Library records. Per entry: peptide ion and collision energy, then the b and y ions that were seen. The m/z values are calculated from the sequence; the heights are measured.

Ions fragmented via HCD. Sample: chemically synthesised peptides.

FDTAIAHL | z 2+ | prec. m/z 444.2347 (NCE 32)
1) picco 132.102: 3999 y1
2) picco 263.103: 4799 b2
3) picco 269.161: 9999 y2
4) picco 313.187: 700 y6(2+)
5) picco 340.198: 4899 y3
6) picco 453.282: 3100 y4
7) picco 524.319: 2099 y5
8) picco 625.367: 3501 y6
9) picco 740.394: 2700 y7

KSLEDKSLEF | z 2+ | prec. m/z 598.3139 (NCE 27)
1) picco 166.086: 4284 y1
2) picco 295.129: 1428 y2
3) picco 458.261: 1428 b4
4) picco 515.774: 9999 b9(2+)
5) picco 573.288: 4284 b5
6) picco 701.383: 1428 b6
7) picco 738.367: 2856 y6
8) picco 867.409: 2856 y7
9) picco 901.499: 4284 b8
10) picco 980.494: 2856 y8
11) picco 1030.542: 1428 b9
12) picco 1067.526: 7143 y9

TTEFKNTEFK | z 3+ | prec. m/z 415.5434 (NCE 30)
1) picco 147.113: 6201 y1
2) picco 203.103: 6699 b2
3) picco 294.181: 9999 y2
4) picco 332.145: 100 b3
5) picco 383.708: 1500 y6(2+)
6) picco 423.224: 1600 y3
7) picco 457.243: 5400 y7(2+)
8) picco 521.764: 1000 y8(2+)
9) picco 524.271: 3601 y4
10) picco 572.288: 3501 y9(2+)
11) picco 638.314: 7201 y5
12) picco 721.352: 400 b6
13) picco 766.409: 4199 y6
14) picco 913.478: 3300 y7
15) picco 1042.520: 200 y8